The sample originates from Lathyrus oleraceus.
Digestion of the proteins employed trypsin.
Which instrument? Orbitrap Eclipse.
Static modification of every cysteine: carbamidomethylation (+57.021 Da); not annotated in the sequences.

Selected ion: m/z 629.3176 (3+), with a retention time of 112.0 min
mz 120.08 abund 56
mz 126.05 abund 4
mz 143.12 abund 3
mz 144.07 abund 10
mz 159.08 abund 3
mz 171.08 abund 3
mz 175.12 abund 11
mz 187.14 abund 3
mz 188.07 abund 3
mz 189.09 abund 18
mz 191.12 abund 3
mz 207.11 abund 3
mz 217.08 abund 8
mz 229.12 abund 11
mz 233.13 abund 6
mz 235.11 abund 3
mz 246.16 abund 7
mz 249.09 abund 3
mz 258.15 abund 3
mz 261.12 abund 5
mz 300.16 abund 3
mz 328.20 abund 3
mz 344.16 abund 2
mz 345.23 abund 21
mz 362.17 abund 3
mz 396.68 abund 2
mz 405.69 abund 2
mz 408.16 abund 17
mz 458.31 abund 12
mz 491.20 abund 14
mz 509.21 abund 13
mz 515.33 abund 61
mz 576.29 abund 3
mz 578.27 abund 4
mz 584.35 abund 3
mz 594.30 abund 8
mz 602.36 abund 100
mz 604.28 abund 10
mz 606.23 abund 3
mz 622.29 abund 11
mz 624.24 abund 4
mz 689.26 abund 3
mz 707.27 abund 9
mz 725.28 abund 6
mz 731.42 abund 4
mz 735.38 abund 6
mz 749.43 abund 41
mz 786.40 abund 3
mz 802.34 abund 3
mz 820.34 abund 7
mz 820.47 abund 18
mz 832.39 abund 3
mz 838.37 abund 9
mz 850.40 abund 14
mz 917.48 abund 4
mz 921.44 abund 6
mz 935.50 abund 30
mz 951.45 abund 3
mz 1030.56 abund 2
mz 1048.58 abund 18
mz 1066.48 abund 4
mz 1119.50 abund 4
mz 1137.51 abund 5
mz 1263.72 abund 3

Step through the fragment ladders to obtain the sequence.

From precursor m/z 629.3176 and charge 3+, the neutral mass comes to 1884.931 Da.

Reading the y ions from the C-terminus, with water plus a proton (19.018) as the start:
y1 175.12: +156.10 = R
y2 246.16: +71.04 = A
y3 345.23: +99.07 = V
y4 458.31: +113.08 = L/I
y5 515.33: +57.02 = G
y6 602.36: +87.03 = S
y7 749.43: +147.07 = F
y8 820.47: +71.04 = A
y9 935.50: +115.03 = D
y10 1048.58: +113.08 = L/I
From the final y ion to the full peptide (MH+): 837.36 = a gap, not read here

b series | from N-terminus | start H+ (1.007):
b2 217.08: +216.07 = possibly D + T, or E + S
b ion 624.24: +407.16 = a gap, not read here
b ion 725.28: +101.04 = T
b ion 838.37: +113.09 = L/I
b ion 951.45: +113.08 = L/I
b ion 1066.48: +115.03 = D
b ion 1137.51: +71.03 = A

Together the steps give {216.07}{407.16}TLLDAFSGLVAR, with each open stretch written as its mass. L stands for leucine or isoleucine, which have the same mass.

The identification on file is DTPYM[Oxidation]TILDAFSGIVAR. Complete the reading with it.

216.07 Da is DT, whose residues add up to 216.075.
407.16 Da is PYM[Oxidation], whose residues add up to 407.151.
Whole peptide: calculated 1884.929 Da, measured 1884.931.

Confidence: 99%
Labelled peaks: 120.08: immonium F; 175.12: y1; 189.09: a2; 207.11: internal-FS-CO; 217.08: b2; 229.12: internal-LD; 233.13: internal-PY-CO; 235.11: internal-FS; 246.16: y2; 249.09: internal-M[Oxidation]T; 258.15: internal-SGI; 261.12: internal-PY; 300.16: internal-LDA; 328.20: y3-NH3; 344.16: internal-TPY-H2O; 345.23: y3; 362.17: internal-TPY; 408.16: internal-PYM[Oxidation]; 458.31: y4; 509.21: internal-TPYM[Oxidation]; 515.33: y5; 584.35: y6-H2O; 602.36: y6; 606.23: b5-H2O; 622.29: internal-PYM[Oxidation]TI; 624.24: b5; 707.27: b6-H2O; 725.28: b6; 731.42: y7-H2O; 735.38: internal-PYM[Oxidation]TIL; 749.43: y7; 820.47: y8; 838.37: b7; 917.48: y9-H2O; 935.50: y9; 951.45: b8; 1030.56: y10-H2O; 1048.58: y10; 1066.48: b9; 1119.50: b10-H2O; 1137.51: b10